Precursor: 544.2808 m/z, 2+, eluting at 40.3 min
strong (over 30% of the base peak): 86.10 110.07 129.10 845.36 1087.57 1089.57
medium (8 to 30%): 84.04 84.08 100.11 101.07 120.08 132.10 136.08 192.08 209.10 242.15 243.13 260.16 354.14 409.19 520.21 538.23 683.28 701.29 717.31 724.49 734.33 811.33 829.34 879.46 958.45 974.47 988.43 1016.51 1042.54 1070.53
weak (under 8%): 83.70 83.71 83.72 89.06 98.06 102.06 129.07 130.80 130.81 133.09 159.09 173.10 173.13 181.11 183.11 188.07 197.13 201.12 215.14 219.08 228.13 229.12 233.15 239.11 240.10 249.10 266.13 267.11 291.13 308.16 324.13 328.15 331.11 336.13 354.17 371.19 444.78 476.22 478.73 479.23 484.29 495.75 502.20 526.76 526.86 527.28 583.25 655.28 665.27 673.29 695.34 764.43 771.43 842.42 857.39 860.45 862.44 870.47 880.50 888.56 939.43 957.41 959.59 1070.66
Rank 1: AHDKKDFNL, probability 0.99
Mods: none | Formula: C48H74N14O15 | Precursor error: +1.1 ppm | Explained intensity: 21% | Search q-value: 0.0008 | Protein match: Erbin (ERBIN, Q96RT1) | Species: Homo sapiens | Residues whose order the peaks leave open: K4-D6
Explained peaks: [(86.10, "imm. L/I"), (110.07, "imm. H"), (209.10, "b2"), (84.08, "imm. K-NH3"), (1016.51, "y8"), (879.46, "y7"), (132.10, "y1"), (120.08, "imm. F"), (939.43, "b8-NH3"), (181.11, "a2"), (229.12, "y2-NH3"), (324.13, "b3"), (228.13, "y2-H2O"), (764.43, "y6"), (478.73, "b8++"), (695.34, "b6"), (842.42, "b7")]

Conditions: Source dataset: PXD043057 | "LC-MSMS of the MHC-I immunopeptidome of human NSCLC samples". The sample comes from Homo sapiens. Sample conditions: material: lung tumor tissue; clinical group: non-small cell lung carcinoma; extract: MHC class I immunoprecipitation (W6/32), eluted peptides. These are peptides measured without any protease digest. Instrument: orbitrap.